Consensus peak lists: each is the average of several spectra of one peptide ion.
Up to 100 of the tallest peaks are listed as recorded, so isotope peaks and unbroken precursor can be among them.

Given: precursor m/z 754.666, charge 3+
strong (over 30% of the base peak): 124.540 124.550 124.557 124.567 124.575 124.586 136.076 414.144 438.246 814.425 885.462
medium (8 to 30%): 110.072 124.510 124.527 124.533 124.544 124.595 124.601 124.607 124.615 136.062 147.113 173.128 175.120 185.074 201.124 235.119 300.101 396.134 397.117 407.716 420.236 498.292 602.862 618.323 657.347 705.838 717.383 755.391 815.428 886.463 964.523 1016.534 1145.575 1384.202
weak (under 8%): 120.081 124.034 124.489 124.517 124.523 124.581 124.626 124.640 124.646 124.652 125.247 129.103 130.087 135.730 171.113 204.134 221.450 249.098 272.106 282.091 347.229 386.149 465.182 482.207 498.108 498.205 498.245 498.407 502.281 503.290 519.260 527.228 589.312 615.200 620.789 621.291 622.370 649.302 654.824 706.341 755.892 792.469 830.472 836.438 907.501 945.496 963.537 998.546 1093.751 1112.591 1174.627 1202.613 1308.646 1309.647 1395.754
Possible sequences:
1. GH(ph)DVGKS(ph)LYEADLVDEAKR - 85%
Mods: phosphorylation on H2 and phosphorylation on S7
Formula: C90H146N26O38P2
Calculated monoisotopic mass: 2260.9767 Da
Explained intensity: 9%
Bond coverage: 9 of 18
From protein: Phosphoglycerate kinase (pgk, P0A799)
Residues: 226-244
Protein's organism: Escherichia coli
Assignments: 110.072 immonium H | 136.076 immonium Y | 175.120 y1 | 503.290 y4 | 618.323 y5 | 654.824 y11 2+ | 717.383 y6 | 830.472 y7 | 945.496 y8 | 1016.534 y9 | 1145.575 y10 | 1308.646 y11 | 1309.647 y11 iso1

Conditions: The biological source of the sample is Escherichia coli. These are HCD spectra.